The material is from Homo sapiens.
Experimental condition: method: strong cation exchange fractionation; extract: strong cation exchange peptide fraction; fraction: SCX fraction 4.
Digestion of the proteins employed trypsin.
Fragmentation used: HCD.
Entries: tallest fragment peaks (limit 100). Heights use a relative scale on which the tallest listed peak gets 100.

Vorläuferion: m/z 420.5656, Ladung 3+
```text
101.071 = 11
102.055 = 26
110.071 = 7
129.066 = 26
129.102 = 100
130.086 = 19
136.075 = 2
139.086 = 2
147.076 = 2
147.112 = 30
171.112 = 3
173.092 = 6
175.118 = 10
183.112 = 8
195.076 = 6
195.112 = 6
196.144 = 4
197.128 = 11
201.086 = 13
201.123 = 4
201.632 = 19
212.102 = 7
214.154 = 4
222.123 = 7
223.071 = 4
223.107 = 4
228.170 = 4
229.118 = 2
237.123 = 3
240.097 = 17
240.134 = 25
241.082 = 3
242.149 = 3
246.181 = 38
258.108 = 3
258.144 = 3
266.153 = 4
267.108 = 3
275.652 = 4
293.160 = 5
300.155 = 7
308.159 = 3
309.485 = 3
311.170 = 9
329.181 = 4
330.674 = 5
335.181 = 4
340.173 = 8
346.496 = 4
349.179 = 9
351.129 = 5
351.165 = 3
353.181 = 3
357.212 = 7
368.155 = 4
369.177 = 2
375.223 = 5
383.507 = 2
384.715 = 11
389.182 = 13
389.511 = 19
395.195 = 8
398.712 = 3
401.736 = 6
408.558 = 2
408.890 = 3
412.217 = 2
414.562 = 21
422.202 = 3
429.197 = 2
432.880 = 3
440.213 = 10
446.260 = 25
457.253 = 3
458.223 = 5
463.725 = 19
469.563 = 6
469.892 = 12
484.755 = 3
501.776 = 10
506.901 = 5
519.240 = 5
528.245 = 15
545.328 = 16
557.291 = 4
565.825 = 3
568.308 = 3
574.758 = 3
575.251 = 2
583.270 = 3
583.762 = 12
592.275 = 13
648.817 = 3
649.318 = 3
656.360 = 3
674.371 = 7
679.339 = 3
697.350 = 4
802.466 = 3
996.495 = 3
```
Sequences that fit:
1) EKAEKEVAEVK (99%)
Elemental formula: C54H94N14O20 | Theoretical neutral mass: 1258.6769 Da | Mass error: -1.5 ppm | Matched intensity: 49% | Bonds covered: 10 of 10 | Protein: Mitochondrial proton/calcium exchanger protein (LETM1, O95202) | Species: Homo sapiens | Neutral mass: 1258.675 Da
Interpreted peaks: 102.055: a1; 129.102: y1-H2O; 130.086: y1-NH3; 147.112: y1; 228.170: y2-H2O; 240.134: b2-H2O; 246.181: y2; 258.144: b2; 300.155: internal-EVA; 311.170: b3-H2O; 329.181: b3; 349.179: b6-H2O 2+; 357.212: y3-H2O; 375.223: y3; 398.712: b7-H2O 2+; 401.736: y7 2+; 414.562: prec-H2O 3+; 429.197: internal-EVAE; 440.213: b4-H2O; 446.260: y4; 457.253: y8-H2O 2+; 458.223: b4; 501.776: y9 2+; 545.328: y5; 557.291: b10 2+; 565.825: y10 2+; 568.308: b5-H2O; 656.360: y6-H2O; 674.371: y6; 697.350: b6-H2O; 802.466: y7; 996.495: b9-H2O